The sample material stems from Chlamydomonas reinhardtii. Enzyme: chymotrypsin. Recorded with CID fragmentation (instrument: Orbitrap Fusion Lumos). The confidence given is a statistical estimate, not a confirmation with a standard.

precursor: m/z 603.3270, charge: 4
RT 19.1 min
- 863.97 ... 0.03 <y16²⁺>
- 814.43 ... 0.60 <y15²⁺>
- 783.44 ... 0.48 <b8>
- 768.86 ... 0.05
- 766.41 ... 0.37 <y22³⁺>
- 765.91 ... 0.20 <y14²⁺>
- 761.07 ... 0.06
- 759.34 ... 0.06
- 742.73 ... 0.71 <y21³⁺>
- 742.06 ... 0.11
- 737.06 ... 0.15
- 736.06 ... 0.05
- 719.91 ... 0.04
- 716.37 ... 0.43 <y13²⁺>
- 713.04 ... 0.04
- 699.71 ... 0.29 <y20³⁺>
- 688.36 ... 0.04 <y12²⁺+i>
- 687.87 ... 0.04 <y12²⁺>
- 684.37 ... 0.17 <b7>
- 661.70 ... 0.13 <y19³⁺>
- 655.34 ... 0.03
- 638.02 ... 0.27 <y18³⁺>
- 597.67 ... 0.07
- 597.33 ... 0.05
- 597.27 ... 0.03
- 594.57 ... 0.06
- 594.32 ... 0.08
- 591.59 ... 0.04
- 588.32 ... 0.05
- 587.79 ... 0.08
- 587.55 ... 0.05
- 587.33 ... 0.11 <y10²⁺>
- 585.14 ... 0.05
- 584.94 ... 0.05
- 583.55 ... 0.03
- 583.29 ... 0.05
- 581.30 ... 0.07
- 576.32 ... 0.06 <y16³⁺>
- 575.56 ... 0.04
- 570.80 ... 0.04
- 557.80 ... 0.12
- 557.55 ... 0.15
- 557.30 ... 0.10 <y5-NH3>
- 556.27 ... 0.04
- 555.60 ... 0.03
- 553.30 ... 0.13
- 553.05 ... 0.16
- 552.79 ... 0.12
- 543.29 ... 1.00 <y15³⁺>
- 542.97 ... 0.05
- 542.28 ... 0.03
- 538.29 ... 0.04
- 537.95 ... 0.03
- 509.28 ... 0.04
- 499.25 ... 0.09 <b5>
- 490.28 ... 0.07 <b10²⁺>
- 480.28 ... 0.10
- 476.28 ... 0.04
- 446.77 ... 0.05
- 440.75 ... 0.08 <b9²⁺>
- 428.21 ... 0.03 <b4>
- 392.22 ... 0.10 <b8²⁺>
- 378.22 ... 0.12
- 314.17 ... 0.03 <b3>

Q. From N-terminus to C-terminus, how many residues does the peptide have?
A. A total of 23 residues.

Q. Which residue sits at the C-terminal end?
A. Leucine or isoleucine (L/I).

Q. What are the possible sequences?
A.
  LAENAGKVPVGSNPRAM[Oxidation]KNAEKL: confident